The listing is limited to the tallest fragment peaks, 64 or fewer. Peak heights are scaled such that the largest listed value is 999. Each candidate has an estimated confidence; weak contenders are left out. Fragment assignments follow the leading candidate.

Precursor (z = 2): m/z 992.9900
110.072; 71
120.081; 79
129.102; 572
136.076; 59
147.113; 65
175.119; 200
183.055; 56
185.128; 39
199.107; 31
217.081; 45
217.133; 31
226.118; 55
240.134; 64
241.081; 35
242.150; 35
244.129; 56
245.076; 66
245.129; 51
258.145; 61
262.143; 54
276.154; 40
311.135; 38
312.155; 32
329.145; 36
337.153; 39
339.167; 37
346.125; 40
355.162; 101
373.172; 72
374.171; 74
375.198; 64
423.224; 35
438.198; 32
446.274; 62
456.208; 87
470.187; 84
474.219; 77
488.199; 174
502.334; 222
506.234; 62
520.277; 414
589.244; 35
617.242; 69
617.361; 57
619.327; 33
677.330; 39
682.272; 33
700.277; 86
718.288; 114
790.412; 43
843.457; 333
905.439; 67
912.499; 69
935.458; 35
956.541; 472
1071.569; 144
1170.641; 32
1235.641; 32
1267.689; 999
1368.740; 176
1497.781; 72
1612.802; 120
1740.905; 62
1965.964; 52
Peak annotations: 1267.689 -> y11, 956.541 -> y8, 843.457 -> y7, 502.334 -> y4, 175.119 -> y1, 1368.740 -> y12, 488.199 -> b4, 1071.569 -> y9, 1612.802 -> y14, 718.288 -> b6, 355.162 -> b3-H2O, 700.277 -> b6-H2O, 470.187 -> b4-H2O, 474.219 -> int KDET, 1497.781 -> y13, 373.172 -> b3, 617.242 -> b5, 245.076 -> b2, 240.134 -> int EK-H2O, 1740.905 -> y15, 258.145 -> int EK, 617.361 -> y5, 244.129 -> int KD, 217.081 -> a2, 346.125 -> int DET, 589.244 -> a5, 312.155 -> int PVD, 1170.641 -> y10, 199.107 -> int TP
Top hit: DEKDETPVDLPEDTLLR - 99%
Mods: none
Formula: C84H137N21O34
Monoisotopic mass: 1983.9637 Da
Error: +0.9 ppm
Explained intensity: 61%
Bond coverage: 12 of 16
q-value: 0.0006
Protein match: Zinc finger protein swm isoform X3 (LOC118280470, A0A9R0E3Q5)
Protein positions: 910-926

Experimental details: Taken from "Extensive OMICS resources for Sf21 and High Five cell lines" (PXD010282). The study's record names Spodoptera frugiperda and Trichoplusia ni. The proteins were cleaved with trypsin. Processing: isotope clusters collapsed and converted to charge 1; other peaks left as measured.